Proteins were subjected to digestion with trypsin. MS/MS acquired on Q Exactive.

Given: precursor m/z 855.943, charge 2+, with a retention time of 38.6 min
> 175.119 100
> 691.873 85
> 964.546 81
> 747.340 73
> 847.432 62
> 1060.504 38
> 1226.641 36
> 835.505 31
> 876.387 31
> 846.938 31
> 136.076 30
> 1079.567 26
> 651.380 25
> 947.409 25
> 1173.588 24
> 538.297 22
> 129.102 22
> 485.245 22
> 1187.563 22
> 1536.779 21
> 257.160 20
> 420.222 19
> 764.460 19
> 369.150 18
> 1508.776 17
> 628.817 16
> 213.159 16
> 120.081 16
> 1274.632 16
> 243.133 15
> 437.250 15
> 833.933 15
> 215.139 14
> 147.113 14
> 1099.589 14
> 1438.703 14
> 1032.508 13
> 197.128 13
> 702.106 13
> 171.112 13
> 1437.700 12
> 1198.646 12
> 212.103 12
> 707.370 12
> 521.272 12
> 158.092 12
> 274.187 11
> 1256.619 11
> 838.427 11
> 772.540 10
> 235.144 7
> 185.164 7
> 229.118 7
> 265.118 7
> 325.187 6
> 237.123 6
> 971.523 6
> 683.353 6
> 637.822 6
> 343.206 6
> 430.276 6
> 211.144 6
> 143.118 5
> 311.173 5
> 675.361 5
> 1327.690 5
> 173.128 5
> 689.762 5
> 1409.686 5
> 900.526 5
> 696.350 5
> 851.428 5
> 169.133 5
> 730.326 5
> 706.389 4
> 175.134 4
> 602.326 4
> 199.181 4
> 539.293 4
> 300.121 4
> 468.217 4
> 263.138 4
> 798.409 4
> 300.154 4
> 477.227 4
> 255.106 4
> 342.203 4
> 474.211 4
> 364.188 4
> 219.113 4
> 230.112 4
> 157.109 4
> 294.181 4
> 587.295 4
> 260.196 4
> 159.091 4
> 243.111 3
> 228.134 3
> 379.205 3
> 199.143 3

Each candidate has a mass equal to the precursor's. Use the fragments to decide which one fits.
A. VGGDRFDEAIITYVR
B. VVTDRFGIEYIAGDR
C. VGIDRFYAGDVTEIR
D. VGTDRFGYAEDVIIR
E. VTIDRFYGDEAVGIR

(A)
Matched b and y fragment ions: 23 for A, 3 for B, 3 for C, 2 for D and 2 for E.

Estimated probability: 99%
Interpreted peaks: F immonium = 120.081 | a2 = 129.102 | Y immonium = 136.076 | y1-H2O = 157.109 | y1-NH3 = 158.092 | y1 = 175.119 | internal-IT-H2O = 197.128 | internal-IT = 215.139 | internal-YV-CO = 235.144 | internal-TY-CO = 237.123 | y2-NH3 = 257.160 | internal-YV = 263.138 | internal-TY = 265.118 | y2 = 274.187 | internal-TYV = 364.188 | y3-NH3 = 420.222 | y3 = 437.250 | b5-NH3 = 468.217 | b9++ = 474.211 | b5 = 485.245 | y4-NH3 = 521.272 | y4 = 538.297 | b11++ = 587.295 | b12-H2O++ = 628.817 | b12++ = 637.822 | y5 = 651.380 | y11-NH3++ = 683.353 | y11++ = 691.873 | b7 = 747.340 | y6 = 764.460 | y7 = 835.505 | prec-H2O++ = 846.938 | prec-NH3++ = 847.432 | b8 = 876.387 | b9 = 947.409 | y8 = 964.546 | a10 = 1032.508 | b10 = 1060.504 | y9 = 1079.567 | b11 = 1173.588 | y10 = 1226.641 | b12-H2O = 1256.619 | b12 = 1274.632 | b13 = 1437.700 | b13 iso1 = 1438.703 | a14 = 1508.776 | b14 = 1536.779
Another precursor seems to contribute: GLTLEVQQQLGDGVVR, charge 2, m/z 856.47; its peaks: b2 = 171.112 | y4 = 430.276 | y6 = 602.326 | y9 = 971.523 | y10 = 1099.589 | y11 = 1198.646 | y12 = 1327.690